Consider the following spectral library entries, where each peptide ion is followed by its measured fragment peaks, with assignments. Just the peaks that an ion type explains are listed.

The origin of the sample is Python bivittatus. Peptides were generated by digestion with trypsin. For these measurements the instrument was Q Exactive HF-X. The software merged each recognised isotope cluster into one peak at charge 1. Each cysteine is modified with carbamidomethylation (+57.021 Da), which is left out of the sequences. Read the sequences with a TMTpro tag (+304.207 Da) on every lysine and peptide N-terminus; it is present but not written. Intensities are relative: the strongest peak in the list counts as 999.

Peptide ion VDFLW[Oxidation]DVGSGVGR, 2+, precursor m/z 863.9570
112.087	40 imm. R-NH3
120.081	156 imm. F
158.092	52 y1-NH3
159.092	27 imm. W
175.119	210 y1
215.114	33 y2-NH3
232.140	26 y2
301.151	26 int VGSG
305.214	220 tag ion
376.288	102 a1
388.231	47 y4
404.283	203 b1
475.262	29 y5
515.258	24 y6-NH3
519.310	306 b2
532.284	87 y6
578.263	25 int DFLW[Oxidation]
614.327	24 y7-NH3
631.352	841 y7
638.383	35 a3
666.378	179 b3
729.354	24 y8-NH3
746.379	83 y8
751.469	48 a4
779.463	169 b4
930.443	152 y9-H2O
948.453	104 y9
981.537	37 b5
1061.537	66 y10
1096.563	197 b6
1190.592	29 y11-H2O
1208.606	517 y11
1306.615	27 y12-NH3
1323.632	195 y12
1726.910	999 prec
Match confidence: probable

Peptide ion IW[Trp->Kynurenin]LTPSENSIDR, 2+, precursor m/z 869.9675
112.087	25 imm. R-NH3
158.092	30 y1-NH3
175.119	309 y1
273.120	26 y2-NH3
305.214	259 tag ion
390.304	125 a1
418.298	323 b1
604.305	69 y5
608.374	149 b2
693.458	31 a3
721.458	97 b3
822.505	131 b4
917.432	179 y8
1018.478	102 y9
1131.565	77 y10
1304.612	152 y11-NH3
1321.639	219 y11
1738.929	999 prec
Match confidence: probable